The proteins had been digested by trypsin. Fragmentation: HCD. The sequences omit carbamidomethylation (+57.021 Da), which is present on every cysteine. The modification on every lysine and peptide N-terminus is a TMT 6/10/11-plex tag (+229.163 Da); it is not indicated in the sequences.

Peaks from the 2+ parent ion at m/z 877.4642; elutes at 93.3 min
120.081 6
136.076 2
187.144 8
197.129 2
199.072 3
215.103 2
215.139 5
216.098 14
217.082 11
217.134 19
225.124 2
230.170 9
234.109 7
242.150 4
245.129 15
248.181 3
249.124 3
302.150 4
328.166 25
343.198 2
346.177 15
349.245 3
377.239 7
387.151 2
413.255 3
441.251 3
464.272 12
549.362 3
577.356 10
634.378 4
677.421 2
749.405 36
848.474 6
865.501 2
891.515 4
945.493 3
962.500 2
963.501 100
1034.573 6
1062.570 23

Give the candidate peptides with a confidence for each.
FSIGDVDVPFTLQS
Confidence in the match: confident, 99%

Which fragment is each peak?
120.081 immonium F; 187.144 internal TL-CO; 197.129 internal VP; 215.103 internal DV; 215.139 internal TL; 216.098 y2-H2O; 217.082 y2-NH3; 217.134 internal PF-CO; 230.170 whole tag; 234.109 y2; 242.150 internal LQ; 245.129 internal PF; 249.124 internal FT; 328.166 internal PFT-H2O; 343.198 internal TLQ; 346.177 internal PFT; 349.245 a1; 377.239 b1; 387.151 internal GDVD; 464.272 b2; 549.362 a3; 577.356 b3; 634.378 b4; 749.405 b5; 848.474 b6; 945.493 b7-H2O; 963.501 b7; 1034.573 a8; 1062.570 b8

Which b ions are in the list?
b1, b2, b3, b4, b5, b6, b7 and b8.

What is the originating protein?
glutaminase (Gls, Q1RL13), residues 252 to 265 (shared; other genes: 1).

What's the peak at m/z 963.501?
For m/z 963.501, the assignment is b7: the first 7 residues (FSIGDVD), charge 1+.